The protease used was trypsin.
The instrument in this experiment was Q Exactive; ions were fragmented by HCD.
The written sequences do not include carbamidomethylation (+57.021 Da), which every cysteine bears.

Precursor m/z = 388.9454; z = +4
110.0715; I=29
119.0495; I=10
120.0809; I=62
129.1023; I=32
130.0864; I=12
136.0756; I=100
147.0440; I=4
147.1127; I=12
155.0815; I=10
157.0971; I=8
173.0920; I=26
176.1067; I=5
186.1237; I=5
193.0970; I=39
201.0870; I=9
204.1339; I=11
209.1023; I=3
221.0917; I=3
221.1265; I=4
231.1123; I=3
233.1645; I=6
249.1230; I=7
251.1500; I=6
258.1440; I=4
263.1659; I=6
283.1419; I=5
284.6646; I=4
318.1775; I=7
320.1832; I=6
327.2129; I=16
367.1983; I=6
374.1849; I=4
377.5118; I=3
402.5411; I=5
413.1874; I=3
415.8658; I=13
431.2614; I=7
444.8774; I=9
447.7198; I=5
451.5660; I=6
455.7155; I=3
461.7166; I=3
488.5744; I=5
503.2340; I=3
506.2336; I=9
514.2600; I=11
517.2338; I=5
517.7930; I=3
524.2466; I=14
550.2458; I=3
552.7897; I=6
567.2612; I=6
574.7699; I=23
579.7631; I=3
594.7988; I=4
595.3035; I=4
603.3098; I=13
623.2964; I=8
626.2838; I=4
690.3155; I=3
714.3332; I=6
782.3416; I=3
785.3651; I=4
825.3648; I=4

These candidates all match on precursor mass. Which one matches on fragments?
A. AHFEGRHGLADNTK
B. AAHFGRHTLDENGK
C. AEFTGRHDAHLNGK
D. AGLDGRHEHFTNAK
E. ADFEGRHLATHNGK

C, that is, AEFTGRHDAHLNGK. Matched fragment ions of the b and y series: 2 for A, 3 for B, 11 for C, 2 for D and 3 for E.

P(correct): 99%
Labelled peaks: Imm-H 110.0715 | Imm-F 120.0809 | y1-H2O+ 129.1023 | y1-NH3+ 130.0864 | y1+ 147.1127 | a2+ 173.0920 | y2-H2O+ 186.1237 | b2+ 201.0870 | y2+ 204.1339 | y5++ 284.6646 | y3+ 318.1775 | y6++ 320.1832 | y11+++ 402.5411 | y4+ 431.2614 | y12+++ 451.5660 | y10++ 552.7897 | y11-NH3++ 594.7988 | y11-NH3++ isotope 595.3035 | y11++ 603.3098